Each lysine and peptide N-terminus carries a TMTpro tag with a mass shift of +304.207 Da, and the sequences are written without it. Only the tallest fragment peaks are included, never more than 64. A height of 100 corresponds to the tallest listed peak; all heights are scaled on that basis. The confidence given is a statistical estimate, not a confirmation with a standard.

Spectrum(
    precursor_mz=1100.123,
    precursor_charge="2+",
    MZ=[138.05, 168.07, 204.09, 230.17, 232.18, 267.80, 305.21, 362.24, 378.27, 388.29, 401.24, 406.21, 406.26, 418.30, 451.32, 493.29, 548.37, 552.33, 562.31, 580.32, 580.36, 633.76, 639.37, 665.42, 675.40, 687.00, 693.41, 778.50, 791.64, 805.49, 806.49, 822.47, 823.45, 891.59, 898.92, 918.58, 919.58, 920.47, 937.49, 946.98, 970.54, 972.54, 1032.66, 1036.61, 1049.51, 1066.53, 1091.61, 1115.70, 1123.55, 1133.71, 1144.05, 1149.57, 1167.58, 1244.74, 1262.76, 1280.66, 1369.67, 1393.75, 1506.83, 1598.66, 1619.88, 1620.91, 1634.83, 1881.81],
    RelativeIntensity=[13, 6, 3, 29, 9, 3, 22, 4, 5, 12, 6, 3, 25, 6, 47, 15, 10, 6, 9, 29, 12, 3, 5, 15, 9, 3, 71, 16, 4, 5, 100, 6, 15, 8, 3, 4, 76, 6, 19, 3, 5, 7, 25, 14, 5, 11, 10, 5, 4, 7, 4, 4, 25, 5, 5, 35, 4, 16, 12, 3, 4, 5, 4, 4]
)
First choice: TSSLLILTENENEK (very strong)
Modifications: only the fixed ones; Molecular formula: C83[13C]14H165N19[15N]4O33; Explained intensity: 77%; Backbone bonds with an ion: 12 of 13; Protein: Serine/threonine-protein kinase MRCK beta (Cdc42bpb, Q7TT50); Residues: 1190-1203; Precursor neutral mass: 2198.231 Da
Assignments:
305.21  whole tag
378.27  a1+
401.24  internal SSLL
406.26  b1+
451.32  y1+
493.29  b2+
552.33  a3+
562.31  b3-H2O+
580.32  b3+
580.36  y2+
665.42  a4+
675.40  b4-H2O+
693.41  b4+
778.50  a5+
806.49  b5+
823.45  y4+
891.59  a6+
919.58  b6+
937.49  y5+
1032.66  b7+
1049.51  y6-NH3+
1066.53  y6+
1091.61  prec-NH3++
1115.70  b8-H2O+
1133.71  b8+
1149.57  y7-H2O+
1167.58  y7+
1244.74  b9-H2O+
1262.76  b9+
1280.66  y8+
1393.75  y9+
1506.83  y10+
1619.88  b12+

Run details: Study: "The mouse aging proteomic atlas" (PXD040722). Species: Mus musculus. Sample details: strain: C57BL/6J; genotype: wild type; mixed in run: ages 6, 15, 24 and 30 months. The protease here was trypsin. The spectra were recorded on Orbitrap Fusion Lumos.